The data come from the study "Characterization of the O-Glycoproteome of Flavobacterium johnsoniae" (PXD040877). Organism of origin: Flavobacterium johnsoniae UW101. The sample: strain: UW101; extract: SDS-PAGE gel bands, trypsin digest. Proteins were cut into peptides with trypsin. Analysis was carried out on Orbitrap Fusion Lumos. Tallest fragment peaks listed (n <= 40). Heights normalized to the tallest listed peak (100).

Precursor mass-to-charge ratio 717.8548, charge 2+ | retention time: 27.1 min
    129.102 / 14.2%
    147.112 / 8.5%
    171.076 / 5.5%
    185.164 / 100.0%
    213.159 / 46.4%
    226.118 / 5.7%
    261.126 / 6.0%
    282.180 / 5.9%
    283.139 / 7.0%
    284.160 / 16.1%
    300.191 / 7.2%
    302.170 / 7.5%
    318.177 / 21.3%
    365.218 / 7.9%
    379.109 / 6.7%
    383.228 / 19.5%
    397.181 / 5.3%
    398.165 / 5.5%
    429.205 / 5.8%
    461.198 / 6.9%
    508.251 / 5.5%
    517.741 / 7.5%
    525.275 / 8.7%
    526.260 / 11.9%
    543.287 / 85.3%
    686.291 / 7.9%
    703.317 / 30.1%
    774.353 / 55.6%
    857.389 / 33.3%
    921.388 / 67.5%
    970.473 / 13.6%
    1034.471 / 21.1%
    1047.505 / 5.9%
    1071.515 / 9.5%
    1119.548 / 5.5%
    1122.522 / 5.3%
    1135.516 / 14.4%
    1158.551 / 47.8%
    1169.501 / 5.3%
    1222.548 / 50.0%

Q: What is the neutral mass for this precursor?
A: 1433.695 Da, which is the difference m/z − 1.00728 multiplied by 2.

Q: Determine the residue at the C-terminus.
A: Residue: lysine (K).

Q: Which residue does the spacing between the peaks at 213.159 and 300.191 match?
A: The residue matching the gap of 87.032 is serine (S), residue mass 87.032.

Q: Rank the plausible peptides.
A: VISTLM(ox)AC(cam)PQGNK, probability 0.99

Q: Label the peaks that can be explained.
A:
- y1-H2O, 129.102
- y1, 147.112
- a2, 185.164
- b2, 213.159
- int. PQ, 226.118
- int. LM(ox), 261.126
- b3-H2O, 282.180
- int. PQG, 283.139
- int. IST-H2O, 284.160
- b3, 300.191
- int. IST, 302.170
- y3, 318.177
- int. M(ox)AC(cam), 379.109
- b4-H2O, 383.228
- int. PQGN, 397.181
- y4-NH3, 429.205
- y8 2+, 461.198
- y9 2+, 517.741
- y5-NH3, 526.260
- y5, 543.287
- y6-NH3, 686.291
- y6, 703.317
- y7, 774.353
- y8-CH4SO, 857.389
- y8, 921.388
- y9-CH4SO, 970.473
- y9, 1034.471
- y10-CH4SO, 1071.515
- y10, 1135.516
- y11-CH4SO, 1158.551
- y11, 1222.548

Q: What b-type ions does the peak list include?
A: b2 and b3.

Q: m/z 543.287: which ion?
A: The peak at m/z 543.287 belongs to y5, i.e. the last 5 residues (PQGNK), charge 1+.